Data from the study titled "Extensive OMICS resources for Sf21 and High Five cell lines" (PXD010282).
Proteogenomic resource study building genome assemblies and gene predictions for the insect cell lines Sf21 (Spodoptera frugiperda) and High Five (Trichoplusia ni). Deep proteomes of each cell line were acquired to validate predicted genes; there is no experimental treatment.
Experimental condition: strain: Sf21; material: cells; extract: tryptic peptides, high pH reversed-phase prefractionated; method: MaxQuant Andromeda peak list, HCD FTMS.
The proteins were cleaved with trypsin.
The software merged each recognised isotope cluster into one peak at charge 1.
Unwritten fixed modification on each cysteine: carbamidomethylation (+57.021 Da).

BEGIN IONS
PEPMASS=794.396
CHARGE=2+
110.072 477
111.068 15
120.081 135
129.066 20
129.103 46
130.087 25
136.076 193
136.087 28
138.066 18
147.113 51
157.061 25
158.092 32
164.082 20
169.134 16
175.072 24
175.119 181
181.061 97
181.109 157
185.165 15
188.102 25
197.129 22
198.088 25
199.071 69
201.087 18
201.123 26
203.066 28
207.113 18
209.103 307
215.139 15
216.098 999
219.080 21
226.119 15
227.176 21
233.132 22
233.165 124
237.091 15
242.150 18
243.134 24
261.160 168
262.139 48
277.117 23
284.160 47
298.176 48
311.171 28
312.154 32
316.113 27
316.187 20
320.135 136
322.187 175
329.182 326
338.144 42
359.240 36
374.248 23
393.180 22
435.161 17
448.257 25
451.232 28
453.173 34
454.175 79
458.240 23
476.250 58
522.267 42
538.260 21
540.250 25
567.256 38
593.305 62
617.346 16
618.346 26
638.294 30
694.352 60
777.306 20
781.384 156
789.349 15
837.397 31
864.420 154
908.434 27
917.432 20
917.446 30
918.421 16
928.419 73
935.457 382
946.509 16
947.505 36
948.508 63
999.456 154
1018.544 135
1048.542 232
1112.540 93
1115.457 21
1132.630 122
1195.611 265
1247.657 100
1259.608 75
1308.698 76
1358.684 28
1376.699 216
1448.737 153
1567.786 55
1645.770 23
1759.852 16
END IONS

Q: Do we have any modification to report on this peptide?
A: Yes, list oxidation on M7.

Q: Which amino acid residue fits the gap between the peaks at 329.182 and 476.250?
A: Difference 147.068, in line with phenylalanine (F) (residue mass 147.068).

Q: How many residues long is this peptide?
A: 14 residues in total.

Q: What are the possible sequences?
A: SQIFLAM[Oxidation]STAAEFR
ID confidence: 99%
Runners-up: none

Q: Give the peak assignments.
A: 216.10: b2, 935.46: y9-CH4SO, 329.18: b3, 1195.61: y11-CH4SO, 1048.54: y10-CH4SO, 175.12: y1, 322.19: y2, 781.38: y7, 999.46: y9, 864.42: y8-CH4SO, 120.08: immonium F, 1112.54: y10, 1308.70: y12-CH4SO, 1259.61: y11, 928.42: y8, 199.07: b2-NH3, 593.31: y5, 694.35: y6, 476.25: b4, 522.27: y4, 312.15: b3-NH3, 158.09: y1-NH3, 311.17: b3-H2O, 451.23: y3, 198.09: b2-H2O, 448.26: a4, 188.10: a2, 458.24: b4-H2O

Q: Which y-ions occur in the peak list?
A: y1, y2, y3, y4, y5, y6, y7, y8, y9, y10 and y11.

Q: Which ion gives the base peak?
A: The m/z 216.098 peak is b2, meaning the first 2 residues (SQ), charge 1+.